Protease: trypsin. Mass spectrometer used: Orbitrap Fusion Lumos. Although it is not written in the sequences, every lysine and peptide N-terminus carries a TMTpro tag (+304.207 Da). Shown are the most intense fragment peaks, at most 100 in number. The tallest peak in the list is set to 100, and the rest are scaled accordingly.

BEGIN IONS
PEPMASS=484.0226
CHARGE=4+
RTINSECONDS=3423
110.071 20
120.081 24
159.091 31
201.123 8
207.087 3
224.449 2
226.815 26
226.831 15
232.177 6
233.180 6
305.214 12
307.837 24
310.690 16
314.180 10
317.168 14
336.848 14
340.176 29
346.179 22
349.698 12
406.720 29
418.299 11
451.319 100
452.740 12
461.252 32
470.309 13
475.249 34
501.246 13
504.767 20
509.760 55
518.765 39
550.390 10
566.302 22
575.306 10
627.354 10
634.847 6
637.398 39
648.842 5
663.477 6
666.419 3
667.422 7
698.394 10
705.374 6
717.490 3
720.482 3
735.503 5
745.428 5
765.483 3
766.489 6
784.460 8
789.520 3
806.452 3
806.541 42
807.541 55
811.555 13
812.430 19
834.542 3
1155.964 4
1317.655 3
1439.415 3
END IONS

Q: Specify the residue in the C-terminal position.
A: It is lysine (K).

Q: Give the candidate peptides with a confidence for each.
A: AGGHANHSLFWK (99%)

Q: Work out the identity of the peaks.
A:
110.071 imm(H)
120.081 imm(F)
159.091 imm(W)
201.123 internal-SL
305.214 whole tag
310.690 y2-17^2
314.180 b4^2
317.168 b7^3
346.179 b8^3
349.698 b5^2
406.720 b6^2
451.319 y1
475.249 b7^2
509.760 b8-18^2
518.765 b8^2
566.302 b9-18^2
575.306 b9^2
627.354 b4
637.398 y2
648.842 b10^2
698.394 b5
784.460 y3
812.430 b6

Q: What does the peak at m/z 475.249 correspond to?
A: The peak at m/z 475.249 belongs to b7^2, i.e. the first 7 residues (AGGHANH), charge 2+.